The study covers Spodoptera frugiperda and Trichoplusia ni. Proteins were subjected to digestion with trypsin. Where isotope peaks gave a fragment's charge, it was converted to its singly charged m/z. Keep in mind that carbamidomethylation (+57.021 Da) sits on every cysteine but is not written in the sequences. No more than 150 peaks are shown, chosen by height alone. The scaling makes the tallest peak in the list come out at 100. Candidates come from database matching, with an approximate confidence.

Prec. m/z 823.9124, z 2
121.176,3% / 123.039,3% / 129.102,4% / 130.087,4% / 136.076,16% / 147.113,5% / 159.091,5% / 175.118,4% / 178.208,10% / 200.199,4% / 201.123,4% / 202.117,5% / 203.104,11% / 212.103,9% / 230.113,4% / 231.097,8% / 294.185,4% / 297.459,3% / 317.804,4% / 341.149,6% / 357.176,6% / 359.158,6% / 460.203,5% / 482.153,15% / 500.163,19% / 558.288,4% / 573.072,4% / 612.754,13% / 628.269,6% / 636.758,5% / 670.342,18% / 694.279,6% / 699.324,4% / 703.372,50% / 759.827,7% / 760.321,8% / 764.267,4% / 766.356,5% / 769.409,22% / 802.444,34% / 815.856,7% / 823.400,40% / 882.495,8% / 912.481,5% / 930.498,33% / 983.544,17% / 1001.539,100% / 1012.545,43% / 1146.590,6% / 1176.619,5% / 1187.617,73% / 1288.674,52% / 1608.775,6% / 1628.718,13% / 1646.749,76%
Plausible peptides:
* TEQTWAQVGQELTR (high)
Modified residues: none
Calculated monoisotopic mass: 1645.8060 Da
Bond coverage: 8 of 13
Source protein: Neuroblastoma-amplified sequence-like isoform X1 (LOC113496663, A0A7E5VUD7)
Protein positions: 1554-1567
Taxon: Trichoplusia ni
Measured neutral mass: 1645.810 Da
Order not shown by the fragments: T1-E2, G9-T13
Annotation:
ion	m/z
immonium W	159.091
y1	175.118
internal QT-CO	202.117
a2	203.104
internal QT-H2O	212.103
internal QT	230.113
b2	231.097
b3-H2O	341.149
b3	359.158
b4	460.203
b5-H2O	628.269
y6	703.372
y7	802.444
y8-H2O	912.481
y8	930.498
y9	1001.539
y10	1187.617
y11	1288.674